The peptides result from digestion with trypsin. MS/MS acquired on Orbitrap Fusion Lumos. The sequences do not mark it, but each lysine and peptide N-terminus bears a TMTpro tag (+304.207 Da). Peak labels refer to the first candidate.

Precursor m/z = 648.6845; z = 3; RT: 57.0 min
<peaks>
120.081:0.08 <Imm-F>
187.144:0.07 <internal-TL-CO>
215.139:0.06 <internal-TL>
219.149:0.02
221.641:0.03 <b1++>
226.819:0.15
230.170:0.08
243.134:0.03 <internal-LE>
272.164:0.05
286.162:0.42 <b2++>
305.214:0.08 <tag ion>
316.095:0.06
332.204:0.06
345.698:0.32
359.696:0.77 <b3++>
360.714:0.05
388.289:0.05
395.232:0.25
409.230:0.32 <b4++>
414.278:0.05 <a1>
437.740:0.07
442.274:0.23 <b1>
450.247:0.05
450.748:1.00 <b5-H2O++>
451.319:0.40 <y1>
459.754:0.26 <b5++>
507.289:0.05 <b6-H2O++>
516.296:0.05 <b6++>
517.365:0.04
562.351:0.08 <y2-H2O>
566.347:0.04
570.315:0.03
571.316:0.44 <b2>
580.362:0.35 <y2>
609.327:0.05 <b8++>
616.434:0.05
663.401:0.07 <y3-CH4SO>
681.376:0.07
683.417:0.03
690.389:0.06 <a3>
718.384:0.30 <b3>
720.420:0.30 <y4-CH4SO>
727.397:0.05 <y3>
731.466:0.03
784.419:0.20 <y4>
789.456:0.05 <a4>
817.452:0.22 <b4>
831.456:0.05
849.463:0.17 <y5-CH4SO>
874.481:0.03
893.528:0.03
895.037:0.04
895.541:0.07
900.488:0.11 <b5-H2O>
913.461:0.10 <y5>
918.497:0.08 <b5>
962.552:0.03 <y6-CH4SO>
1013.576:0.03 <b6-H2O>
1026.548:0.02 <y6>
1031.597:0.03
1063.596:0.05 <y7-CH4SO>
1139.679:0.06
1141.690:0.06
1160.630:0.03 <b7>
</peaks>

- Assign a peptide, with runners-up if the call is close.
  1. HEFVTLEGM(ox)EK (prob. 99%)